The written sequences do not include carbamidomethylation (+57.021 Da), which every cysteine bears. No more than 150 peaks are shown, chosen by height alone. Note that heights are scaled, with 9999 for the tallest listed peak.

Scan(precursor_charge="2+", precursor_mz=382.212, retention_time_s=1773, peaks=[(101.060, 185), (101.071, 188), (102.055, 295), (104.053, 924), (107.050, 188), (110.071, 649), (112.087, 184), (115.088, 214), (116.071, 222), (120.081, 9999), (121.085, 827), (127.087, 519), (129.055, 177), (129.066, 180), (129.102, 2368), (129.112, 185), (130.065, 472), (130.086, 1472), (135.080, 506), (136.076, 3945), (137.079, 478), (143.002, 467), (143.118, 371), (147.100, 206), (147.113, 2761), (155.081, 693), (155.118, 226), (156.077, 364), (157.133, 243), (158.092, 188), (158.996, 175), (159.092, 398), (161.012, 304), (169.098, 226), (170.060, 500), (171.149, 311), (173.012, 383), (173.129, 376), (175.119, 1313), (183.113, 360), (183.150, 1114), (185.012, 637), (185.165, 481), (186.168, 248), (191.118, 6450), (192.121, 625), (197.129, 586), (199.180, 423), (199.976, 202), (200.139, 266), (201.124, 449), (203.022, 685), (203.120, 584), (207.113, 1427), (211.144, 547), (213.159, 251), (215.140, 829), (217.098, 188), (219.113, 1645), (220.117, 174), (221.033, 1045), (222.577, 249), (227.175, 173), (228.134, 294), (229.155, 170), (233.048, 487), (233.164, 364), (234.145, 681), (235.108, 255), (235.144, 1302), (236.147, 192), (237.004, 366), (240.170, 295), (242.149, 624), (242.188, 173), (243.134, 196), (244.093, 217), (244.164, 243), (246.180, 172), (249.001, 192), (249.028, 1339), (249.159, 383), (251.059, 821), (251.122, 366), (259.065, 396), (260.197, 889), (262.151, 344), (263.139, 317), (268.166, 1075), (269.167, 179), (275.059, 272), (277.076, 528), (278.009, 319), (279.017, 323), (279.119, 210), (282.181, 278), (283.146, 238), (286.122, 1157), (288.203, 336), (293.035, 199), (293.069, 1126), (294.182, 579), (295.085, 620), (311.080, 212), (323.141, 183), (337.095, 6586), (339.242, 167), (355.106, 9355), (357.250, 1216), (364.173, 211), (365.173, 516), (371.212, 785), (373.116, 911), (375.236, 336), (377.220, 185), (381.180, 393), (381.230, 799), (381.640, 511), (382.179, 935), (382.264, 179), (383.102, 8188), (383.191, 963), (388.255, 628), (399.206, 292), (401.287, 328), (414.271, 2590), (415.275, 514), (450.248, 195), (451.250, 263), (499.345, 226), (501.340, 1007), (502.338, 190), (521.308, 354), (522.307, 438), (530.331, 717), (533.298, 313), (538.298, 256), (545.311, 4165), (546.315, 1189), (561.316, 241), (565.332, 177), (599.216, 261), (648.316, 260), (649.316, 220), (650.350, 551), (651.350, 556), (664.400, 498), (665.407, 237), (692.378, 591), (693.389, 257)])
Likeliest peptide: AFMGPLK
Estimated confidence: 0.99
Alternatives: n/a
Mods: none
Formula: C36H58N8O8S
Theoretical neutral mass: 762.4098 Da
Explained intensity: 34%
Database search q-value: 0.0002
Taxon: Homo sapiens
Precursor neutral mass: 762.409 Da
Peak annotations:
F immonium: 120.081
a2: 191.118
y5: 545.311
y1: 147.113
y4: 414.271
y1-H2O: 129.102
b2: 219.113
y1-NH3: 130.086
y3: 357.250
y5 isotope: 546.315
int MGP: 286.122
int GPL: 268.166
M immonium: 104.053
y2: 260.197
F immonium isotope: 121.085
a2 isotope: 192.121
y6: 692.378
y4 isotope: 415.275
int MGPL: 399.206
int GPL isotope: 269.167
b2 isotope: 220.117
y2-H2O: 242.188
y3-H2O: 339.242

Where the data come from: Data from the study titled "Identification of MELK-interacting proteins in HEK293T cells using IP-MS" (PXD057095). The sample was prepared from Homo sapiens. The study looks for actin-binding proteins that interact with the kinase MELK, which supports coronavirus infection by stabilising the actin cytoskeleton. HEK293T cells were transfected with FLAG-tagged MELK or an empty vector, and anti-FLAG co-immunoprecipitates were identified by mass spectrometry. The sample: strain: HEK293T; material: cell lysate; extract: anti-FLAG immunoprecipitate, 3×FLAG peptide eluate; time: 48 h after transfection. Protease used: trypsin. Instrument: Q Exactive HF, HCD.